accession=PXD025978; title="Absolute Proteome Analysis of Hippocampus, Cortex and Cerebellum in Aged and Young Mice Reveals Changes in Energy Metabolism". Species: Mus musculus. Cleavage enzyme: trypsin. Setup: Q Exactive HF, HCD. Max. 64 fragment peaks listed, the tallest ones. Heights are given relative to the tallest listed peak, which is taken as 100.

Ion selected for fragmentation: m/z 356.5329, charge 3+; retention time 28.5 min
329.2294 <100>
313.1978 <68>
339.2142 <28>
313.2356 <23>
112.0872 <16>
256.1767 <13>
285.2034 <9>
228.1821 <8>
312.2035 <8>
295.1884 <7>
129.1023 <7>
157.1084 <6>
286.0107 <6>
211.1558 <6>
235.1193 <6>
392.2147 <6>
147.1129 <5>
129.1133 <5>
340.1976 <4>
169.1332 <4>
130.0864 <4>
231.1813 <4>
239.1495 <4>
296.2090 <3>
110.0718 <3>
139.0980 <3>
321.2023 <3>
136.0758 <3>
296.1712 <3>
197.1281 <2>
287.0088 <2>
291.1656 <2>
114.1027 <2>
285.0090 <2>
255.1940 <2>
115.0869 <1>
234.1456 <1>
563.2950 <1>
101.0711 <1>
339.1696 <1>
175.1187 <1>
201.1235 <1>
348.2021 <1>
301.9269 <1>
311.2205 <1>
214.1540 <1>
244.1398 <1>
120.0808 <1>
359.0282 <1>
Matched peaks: 101.0711 [imm(Q)], 110.0718 [imm(H)], 129.1023 [y1-H2O], 130.0864 [y1-NH3], 147.1129 [y1], 234.1456 [y2], 235.1193 [b2], 291.1656 [y3], 348.2021 [b3], 392.2147 [y4], 563.2950 [b5]
Candidates, best first:
1. PHLSQLTGSK [90%]
Calculated monoisotopic mass: 1066.5771 Da
Intensity explained: 9%
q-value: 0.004
From protein: CLIP-associating protein 2 (Clasp2, Q8BRT1)
Location: 1249-1258
Precursor neutral mass: 1066.577 Da
Residues the ladder does not order: P1-H2, S4-Q5